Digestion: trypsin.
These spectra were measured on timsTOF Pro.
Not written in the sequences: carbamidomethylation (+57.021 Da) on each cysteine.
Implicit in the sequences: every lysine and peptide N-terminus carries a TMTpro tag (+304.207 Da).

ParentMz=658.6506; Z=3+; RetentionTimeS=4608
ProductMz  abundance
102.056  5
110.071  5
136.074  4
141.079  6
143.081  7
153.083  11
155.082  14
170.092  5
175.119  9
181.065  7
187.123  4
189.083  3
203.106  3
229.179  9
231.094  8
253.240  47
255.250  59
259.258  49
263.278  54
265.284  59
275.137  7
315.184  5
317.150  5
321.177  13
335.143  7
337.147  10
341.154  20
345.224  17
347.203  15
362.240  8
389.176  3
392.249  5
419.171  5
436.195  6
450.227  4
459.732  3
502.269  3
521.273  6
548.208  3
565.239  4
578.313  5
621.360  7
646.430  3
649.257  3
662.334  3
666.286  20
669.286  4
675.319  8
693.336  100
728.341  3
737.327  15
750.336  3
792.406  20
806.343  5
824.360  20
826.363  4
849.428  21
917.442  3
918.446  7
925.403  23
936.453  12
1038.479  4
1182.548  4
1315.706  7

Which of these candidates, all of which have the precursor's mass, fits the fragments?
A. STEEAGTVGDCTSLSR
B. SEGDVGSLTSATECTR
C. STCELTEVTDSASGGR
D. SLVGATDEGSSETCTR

Option: B; peptide: SEGDVGSLTSATECTR.

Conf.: 0.99
Ion assignments:
102.056,immonium E
175.119,y1
392.249,b1
419.171,y3-NH3
436.195,y3
548.208,y4-NH3
565.239,y4
578.313,b3
649.257,y5-NH3
666.286,y5
675.319,b4-H2O
693.336,b4
737.327,y6
792.406,b5
806.343,y7-H2O
824.360,y7
849.428,b6
918.446,b7-H2O
925.403,y8
936.453,b7
1038.479,y9
1182.548,y11